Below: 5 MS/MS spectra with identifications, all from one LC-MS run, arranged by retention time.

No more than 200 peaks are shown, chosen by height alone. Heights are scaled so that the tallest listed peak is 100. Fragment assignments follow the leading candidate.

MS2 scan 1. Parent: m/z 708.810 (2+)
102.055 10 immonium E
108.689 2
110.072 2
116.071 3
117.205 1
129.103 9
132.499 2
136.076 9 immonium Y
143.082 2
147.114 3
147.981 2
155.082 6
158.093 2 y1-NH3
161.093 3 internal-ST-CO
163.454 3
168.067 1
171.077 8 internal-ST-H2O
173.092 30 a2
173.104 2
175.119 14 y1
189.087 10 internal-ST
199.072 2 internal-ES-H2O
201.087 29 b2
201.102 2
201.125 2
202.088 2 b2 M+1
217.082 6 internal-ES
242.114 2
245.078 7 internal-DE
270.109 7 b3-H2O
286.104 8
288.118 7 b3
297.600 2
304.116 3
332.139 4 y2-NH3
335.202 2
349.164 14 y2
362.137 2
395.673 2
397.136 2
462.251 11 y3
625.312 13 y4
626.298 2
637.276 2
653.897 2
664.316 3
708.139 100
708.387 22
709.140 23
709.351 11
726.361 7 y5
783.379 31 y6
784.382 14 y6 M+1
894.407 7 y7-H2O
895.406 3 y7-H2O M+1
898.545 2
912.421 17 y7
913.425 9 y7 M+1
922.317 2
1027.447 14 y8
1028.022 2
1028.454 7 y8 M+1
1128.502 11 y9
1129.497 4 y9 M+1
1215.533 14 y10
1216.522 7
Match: AESTDEGTYIC[+71.0371]R as its M+1 isotope
Confidence: 90%
Competing matches: none

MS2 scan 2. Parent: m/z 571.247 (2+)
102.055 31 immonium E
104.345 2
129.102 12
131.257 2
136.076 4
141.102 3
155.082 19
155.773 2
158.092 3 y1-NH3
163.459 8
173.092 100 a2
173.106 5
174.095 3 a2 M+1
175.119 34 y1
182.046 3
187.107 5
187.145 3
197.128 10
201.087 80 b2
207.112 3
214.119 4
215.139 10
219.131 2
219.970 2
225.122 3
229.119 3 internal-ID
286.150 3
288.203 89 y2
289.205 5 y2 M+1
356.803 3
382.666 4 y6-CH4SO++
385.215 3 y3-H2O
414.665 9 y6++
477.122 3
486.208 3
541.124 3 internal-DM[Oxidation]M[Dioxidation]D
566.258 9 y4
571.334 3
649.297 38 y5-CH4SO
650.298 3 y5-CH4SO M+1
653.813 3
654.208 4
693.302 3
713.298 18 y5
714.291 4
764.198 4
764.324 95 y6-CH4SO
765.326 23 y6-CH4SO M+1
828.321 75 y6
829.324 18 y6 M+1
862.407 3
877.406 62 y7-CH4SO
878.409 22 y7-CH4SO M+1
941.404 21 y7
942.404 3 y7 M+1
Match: AEIDM[Oxidation]M[Dioxidation]DIR
Confidence: 90%
Competing matches: none
Modified residues: oxidation on M5 and dioxidation on M6
Bonds covered: 6 of 8
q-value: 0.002
Order taken from the database: A1-E2, M6-D7

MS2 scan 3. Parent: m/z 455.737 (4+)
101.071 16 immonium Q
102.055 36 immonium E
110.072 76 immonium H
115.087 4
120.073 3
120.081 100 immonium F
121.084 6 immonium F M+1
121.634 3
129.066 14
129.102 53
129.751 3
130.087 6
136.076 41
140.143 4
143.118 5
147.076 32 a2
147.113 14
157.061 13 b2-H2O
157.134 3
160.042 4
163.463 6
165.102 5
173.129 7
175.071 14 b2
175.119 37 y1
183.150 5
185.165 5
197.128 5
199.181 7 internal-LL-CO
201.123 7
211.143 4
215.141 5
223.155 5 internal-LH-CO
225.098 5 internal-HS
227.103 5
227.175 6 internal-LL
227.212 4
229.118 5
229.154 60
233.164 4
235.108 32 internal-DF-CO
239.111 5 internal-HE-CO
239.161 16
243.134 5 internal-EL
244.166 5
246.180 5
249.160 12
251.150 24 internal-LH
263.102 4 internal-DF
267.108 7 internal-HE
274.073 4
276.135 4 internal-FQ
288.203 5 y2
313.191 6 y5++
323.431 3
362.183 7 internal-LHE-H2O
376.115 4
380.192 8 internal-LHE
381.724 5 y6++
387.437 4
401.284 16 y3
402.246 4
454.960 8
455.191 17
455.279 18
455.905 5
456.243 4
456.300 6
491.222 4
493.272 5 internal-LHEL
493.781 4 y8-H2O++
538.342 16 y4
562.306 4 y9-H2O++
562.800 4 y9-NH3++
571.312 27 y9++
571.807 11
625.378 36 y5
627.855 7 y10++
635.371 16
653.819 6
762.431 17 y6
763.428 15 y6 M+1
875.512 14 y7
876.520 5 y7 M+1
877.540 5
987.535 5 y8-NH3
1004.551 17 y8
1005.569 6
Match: SSDFQLHELHSHLLR as its M+1 isotope
Confidence: 98%
Competing matches: none
Modified residues: none
Bonds covered: 11 of 14
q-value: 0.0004
Order taken from the database: D3-Q5

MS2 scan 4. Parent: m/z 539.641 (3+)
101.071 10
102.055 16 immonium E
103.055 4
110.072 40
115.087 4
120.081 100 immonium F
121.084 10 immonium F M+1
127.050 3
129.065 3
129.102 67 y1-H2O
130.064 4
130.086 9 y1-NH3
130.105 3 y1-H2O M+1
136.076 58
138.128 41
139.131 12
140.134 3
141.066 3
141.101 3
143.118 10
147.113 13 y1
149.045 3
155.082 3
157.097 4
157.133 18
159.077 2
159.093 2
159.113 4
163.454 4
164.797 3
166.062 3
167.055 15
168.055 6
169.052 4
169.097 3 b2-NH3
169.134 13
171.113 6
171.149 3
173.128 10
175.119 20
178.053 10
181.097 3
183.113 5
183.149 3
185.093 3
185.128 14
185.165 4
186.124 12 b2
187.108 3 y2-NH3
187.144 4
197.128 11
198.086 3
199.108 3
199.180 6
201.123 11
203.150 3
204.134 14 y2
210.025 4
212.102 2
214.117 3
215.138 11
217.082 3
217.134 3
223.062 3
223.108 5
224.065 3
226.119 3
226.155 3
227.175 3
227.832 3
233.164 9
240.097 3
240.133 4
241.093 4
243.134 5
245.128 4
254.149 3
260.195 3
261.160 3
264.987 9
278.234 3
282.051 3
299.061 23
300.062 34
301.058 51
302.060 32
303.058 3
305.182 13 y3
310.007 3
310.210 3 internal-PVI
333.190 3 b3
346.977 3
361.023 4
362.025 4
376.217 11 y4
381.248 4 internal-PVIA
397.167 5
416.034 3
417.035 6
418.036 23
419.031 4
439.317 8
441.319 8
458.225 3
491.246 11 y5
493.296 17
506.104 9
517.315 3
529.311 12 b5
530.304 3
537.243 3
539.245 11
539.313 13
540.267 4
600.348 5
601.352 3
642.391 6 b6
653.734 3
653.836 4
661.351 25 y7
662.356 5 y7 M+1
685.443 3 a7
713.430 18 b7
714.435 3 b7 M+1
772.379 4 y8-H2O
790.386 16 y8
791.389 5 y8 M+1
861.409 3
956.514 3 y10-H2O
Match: GKFPVIAIEGLDATGK as its M+1 isotope
Confidence: 99%
Competing matches: none
Modified residues: none
Bonds covered: 12 of 15
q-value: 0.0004
Order taken from the database: G1-K2, P4-V5, G10-L11

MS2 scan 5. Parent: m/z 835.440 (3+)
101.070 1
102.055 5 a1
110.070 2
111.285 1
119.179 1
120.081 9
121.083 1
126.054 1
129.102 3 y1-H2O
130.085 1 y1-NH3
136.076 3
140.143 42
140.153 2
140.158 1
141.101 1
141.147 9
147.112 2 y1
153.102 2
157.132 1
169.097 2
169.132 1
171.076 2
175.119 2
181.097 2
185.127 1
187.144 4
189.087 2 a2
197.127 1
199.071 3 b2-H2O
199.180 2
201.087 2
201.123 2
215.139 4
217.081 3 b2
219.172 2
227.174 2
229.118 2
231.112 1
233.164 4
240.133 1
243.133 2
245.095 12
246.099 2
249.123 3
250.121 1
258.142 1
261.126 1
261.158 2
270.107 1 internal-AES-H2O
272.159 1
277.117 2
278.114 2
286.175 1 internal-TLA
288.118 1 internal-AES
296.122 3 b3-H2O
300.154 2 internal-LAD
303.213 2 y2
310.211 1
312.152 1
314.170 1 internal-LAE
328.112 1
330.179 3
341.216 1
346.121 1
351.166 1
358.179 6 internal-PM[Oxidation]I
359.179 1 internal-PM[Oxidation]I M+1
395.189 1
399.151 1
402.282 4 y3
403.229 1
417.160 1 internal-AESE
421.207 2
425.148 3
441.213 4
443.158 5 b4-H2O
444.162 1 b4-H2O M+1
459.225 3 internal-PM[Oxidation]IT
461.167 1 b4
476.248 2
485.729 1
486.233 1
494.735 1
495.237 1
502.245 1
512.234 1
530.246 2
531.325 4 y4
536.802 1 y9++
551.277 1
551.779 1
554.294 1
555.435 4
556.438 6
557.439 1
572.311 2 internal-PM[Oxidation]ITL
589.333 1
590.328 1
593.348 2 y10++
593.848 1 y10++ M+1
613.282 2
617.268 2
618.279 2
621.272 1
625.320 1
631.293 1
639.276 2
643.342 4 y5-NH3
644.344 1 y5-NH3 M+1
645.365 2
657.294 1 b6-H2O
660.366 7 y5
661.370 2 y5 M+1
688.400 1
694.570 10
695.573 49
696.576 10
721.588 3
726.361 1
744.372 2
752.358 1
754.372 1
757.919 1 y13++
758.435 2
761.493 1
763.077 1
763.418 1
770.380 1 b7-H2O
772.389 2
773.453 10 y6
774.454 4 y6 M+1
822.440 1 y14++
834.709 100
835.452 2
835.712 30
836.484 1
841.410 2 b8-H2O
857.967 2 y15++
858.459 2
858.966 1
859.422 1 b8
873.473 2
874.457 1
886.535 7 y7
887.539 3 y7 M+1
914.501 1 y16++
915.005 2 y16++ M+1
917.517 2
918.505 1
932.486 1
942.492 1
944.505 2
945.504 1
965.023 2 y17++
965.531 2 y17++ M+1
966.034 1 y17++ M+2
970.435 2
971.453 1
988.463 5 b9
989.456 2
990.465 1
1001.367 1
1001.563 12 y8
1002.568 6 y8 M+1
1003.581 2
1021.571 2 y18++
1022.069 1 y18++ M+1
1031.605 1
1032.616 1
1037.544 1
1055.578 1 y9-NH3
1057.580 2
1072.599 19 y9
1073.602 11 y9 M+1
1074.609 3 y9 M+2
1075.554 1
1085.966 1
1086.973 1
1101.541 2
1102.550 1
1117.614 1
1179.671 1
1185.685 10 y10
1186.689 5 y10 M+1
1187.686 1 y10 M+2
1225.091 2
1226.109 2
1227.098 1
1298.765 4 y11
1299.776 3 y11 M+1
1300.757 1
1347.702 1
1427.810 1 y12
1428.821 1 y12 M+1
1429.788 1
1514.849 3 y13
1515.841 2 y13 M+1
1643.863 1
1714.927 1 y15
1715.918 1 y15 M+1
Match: ESPM[Oxidation]ITLAESELLADILEEVRK as its M+2 isotope
Confidence: 99%
Competing matches: none
Modified residues: oxidation on M4
Bonds covered: 19 of 21
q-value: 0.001
Order taken from the database: E1-S2, P3-M4

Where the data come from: Origin (species): Sus scrofa domesticus. The study asks how hormone treatment of primary porcine endometrial cells changes the protein cargo of their secreted extracellular vesicles and their effect on embryo attachment. Vesicles from untreated cells and from cells treated with diestrus-like estradiol plus progesterone were compared by proteomics, with three biological replicates per group. Sample conditions: strain: primary endometrial cells; material: extracellular vesicles from cell culture medium; medium: DMEM without fetal bovine serum. Protease used: trypsin. Note that the instrument was Q Exactive.